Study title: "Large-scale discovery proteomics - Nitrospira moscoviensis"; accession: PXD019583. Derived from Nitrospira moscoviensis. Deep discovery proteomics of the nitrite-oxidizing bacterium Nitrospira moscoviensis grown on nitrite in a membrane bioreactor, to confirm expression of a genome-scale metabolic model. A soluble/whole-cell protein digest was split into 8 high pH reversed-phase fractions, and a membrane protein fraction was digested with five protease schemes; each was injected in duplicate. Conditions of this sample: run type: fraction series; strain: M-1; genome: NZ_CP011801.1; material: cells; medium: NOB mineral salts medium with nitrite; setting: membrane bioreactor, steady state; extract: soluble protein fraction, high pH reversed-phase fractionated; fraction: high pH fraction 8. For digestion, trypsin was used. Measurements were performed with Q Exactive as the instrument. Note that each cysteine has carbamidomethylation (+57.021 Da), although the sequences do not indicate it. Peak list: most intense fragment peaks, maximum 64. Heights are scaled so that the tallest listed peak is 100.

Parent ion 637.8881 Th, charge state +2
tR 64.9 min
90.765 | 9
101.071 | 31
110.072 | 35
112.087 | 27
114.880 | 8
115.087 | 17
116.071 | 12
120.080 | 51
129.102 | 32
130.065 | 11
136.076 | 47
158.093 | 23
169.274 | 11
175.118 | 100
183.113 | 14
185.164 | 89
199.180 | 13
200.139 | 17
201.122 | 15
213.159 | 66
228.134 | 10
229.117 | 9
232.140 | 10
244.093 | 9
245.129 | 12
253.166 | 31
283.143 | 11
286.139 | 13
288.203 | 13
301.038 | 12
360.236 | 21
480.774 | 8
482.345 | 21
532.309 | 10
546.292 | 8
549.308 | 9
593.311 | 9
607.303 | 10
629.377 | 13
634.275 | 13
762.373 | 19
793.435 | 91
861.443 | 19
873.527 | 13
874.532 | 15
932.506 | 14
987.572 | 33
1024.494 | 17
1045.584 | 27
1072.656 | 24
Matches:
- VILRPFFNIR, probability 0.99
Modified residues: none
Chemical formula: C62H99N17O12
Calculated mass: 1273.7659 Da
Intensity explained: 55%
Cleavages seen: 6 of 9
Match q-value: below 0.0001
Source protein: Putative Response regulator with HD domain (NITMOv2_1447, A0A0K2GAG8)
Residues: 28-37
Protein's organism: Nitrospira moscoviensis
Identified fragments: 175.12 -> y1; 793.44 -> y6; 185.16 -> a2; 213.16 -> b2; 120.08 -> imm. F; 987.57 -> b8; 1045.58 -> y8-17; 112.09 -> imm. R-17; 158.09 -> y1-17; 482.35 -> b4; 200.14 -> int NI-28; 932.51 -> y7-17; 629.38 -> precursor-17(2+); 288.20 -> y2; 873.53 -> b7; 245.13 -> int PF; 228.13 -> int NI; 549.31 -> y4